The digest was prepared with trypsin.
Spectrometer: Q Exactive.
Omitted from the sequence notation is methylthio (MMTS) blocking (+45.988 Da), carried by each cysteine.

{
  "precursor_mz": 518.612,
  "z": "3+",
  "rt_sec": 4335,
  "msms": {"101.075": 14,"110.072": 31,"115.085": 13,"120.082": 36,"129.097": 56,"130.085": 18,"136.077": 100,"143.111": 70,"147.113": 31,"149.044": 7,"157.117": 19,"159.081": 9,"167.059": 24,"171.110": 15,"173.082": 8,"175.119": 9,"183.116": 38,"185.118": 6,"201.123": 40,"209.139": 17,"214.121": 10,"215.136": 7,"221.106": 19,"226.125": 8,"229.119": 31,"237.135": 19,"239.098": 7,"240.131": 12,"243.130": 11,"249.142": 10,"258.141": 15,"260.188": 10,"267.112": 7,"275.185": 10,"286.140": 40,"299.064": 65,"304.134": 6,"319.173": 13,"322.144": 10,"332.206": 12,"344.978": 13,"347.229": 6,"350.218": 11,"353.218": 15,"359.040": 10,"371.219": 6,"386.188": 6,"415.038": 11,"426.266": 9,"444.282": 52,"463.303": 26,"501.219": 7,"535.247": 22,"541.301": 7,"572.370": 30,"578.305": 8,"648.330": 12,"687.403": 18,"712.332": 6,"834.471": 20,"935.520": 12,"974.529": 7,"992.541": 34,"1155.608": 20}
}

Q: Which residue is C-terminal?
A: That is lysine (K).

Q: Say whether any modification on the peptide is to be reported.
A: No modifications to list.

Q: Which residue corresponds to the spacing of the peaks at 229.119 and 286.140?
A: With a residue mass of 57.021, glycine (G) matches the gap of 57.021.

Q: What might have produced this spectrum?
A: {"LDGIYGTFDKPSLK": "99%"}

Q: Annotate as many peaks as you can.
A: 120.082 (Imm-F); 130.085 (y1-NH3); 136.077 (Imm-Y); 147.113 (y1); 201.123 (a2); 229.119 (b2); 258.141 (a3); 286.140 (b3); 347.229 (y3); 426.266 (y4-H2O); 444.282 (y4); 578.305 (y10²⁺); 687.403 (y6); 834.471 (y7); 935.520 (y8); 974.529 (y9-H2O); 992.541 (y9); 1155.608 (y10)